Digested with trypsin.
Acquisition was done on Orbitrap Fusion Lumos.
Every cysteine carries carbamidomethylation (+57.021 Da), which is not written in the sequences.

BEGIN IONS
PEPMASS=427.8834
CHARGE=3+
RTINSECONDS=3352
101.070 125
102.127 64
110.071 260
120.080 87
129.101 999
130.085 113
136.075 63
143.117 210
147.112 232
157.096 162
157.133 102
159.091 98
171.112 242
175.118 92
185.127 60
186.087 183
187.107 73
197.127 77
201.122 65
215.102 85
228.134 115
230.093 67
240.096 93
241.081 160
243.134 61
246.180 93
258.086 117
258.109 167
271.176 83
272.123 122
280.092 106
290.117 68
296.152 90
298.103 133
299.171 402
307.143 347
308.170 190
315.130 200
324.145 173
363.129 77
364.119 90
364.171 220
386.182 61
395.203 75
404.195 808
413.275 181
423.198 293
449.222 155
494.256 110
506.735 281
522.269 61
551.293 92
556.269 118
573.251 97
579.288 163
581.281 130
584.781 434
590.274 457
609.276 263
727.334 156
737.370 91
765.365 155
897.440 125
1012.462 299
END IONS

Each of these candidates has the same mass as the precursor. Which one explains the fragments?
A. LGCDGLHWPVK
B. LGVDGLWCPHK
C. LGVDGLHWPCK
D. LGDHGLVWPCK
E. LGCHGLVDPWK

C fits best. Ion types: b and y; matched: 5 for A, 10 for B, 13 for C, 8 for D and 5 for E.

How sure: 0.99
Identified fragments: y1 147.112, y2 307.143, y3 404.195, y4 590.274, y5 727.334, y5(2+) 364.171, y7 897.440, y7(2+) 449.222, y8 1012.462, y8(2+) 506.735, y9(2+) 556.269, y10(2+) 584.781, b2 171.112, y1-H2O 129.101, y1-NH3 130.085, y2-NH3 290.117, y3-H2O 386.182, y4-NH3 573.251, a2 143.117, internal-GV 157.096, internal-VD-CO 187.107, internal-VD 215.102, internal-GVD 272.123, internal-HW-CO 296.152, internal-GLH 308.170, internal-HW 324.145, internal-DGLH 423.198, H immonium 110.071, W immonium 159.091